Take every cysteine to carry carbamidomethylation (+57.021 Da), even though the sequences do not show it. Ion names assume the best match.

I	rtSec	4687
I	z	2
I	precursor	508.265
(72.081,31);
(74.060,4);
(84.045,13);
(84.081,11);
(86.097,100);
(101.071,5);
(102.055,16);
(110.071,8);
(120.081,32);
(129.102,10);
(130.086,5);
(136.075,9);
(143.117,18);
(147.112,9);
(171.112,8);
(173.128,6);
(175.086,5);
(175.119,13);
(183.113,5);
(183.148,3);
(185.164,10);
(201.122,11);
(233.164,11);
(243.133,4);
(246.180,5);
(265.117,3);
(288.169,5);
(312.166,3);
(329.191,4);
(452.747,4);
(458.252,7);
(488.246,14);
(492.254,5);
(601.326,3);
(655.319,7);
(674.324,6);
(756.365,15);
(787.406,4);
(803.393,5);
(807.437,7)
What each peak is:
72.081 immonium V
84.045 immonium E-H2O
86.097 immonium L/I
102.055 a1
175.119 y1
201.122 a2
458.252 y3
655.319 b6
674.324 y5
787.406 y6
Candidates: {"EVLSEPWR": 0.98}
Modified residues: none; Chemical formula: C46H70N12O14; Theoretical neutral mass: 1014.5134 Da; Share of listed intensity explained: 47%; Backbone bonds with an ion: 5 of 7; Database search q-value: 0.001; From protein: Carnitine O-palmitoyltransferase 1, liver isoform (Cpt1a, P97742); Protein positions: 676-683; Species: Mus musculus; Measured neutral mass: 1014.515 Da

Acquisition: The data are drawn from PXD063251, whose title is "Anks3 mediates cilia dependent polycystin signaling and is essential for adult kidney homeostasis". Sampled organism(s): Mus musculus. Sample details: strain: Pkd1 flox/flox; Pax8rtTA; TetOCre; material: primary kidney cell culture; extract: anti-Anks3 immunoprecipitate, 75 kDa gel band. Enzyme used for proteolysis: trypsin. Acquisition instrument: Q Exactive Plus.